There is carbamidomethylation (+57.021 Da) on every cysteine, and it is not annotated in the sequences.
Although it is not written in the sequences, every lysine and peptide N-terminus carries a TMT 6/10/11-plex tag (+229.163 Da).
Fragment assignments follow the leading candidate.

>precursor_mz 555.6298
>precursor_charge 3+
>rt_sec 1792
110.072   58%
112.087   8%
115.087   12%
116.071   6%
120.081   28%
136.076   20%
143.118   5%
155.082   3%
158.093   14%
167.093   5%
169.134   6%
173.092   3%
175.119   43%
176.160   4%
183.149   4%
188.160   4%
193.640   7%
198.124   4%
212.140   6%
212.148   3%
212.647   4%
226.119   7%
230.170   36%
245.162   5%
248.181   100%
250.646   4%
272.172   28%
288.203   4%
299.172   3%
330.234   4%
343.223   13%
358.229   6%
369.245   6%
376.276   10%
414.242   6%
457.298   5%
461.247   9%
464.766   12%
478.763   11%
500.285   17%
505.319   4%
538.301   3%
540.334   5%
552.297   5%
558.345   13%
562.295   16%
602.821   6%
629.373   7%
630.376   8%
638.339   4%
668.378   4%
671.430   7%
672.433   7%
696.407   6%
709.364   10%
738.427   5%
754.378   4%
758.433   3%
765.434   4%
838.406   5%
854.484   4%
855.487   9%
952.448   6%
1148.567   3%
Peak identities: {"R-NH3 immonium": 112.087, "F immonium": 120.081, "y1-NH3": 158.093, "y1": 175.119, "b1 2+": 193.640, "cleaved tag": 230.170, "b2-NH3 2+": 250.646, "b3-NH3 2+": 299.172, "b5 2+": 414.242, "y4": 461.247, "b6 2+": 478.763, "b2-NH3": 500.285, "b7 2+": 552.297, "y5": 562.295, "b8 2+": 602.821, "b9 2+": 638.339, "b4-NH3": 696.407, "y6": 709.364, "y7": 838.406, "y8": 952.448, "y10": 1148.567}
First choice: RMPVNEFTAQSR, probability 99%
Mods: only the fixed ones | Calculated monoisotopic mass: 1663.8667 Da | Share of listed intensity explained: 36% | Bond coverage: 9 of 11 | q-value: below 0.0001 | Source protein: DNA gyrase subunit A (gyrA, Q31RN3) | Position in protein: 520-531 | Taxon: Synechococcus elongatus | Neutral mass: 1663.868 Da | Order not fixed by the main ion series: P3-V4, Q10-S11
Probably mixed in: QVTLHPQGAVAVGR/3 at m/z 554.66, with b2 457.298, b3 558.345, y7 629.373, b4 671.430, y9 854.484

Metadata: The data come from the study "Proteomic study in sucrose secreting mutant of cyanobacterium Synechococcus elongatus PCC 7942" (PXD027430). The sample comes from Synechococcus elongatus PCC 7942 = FACHB-805. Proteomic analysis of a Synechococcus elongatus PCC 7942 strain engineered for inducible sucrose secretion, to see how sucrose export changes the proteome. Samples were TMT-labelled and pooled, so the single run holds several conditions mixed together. Experimental condition: strain: PCC 7942. Digestion: trypsin. Analysis was carried out on Q Exactive HF.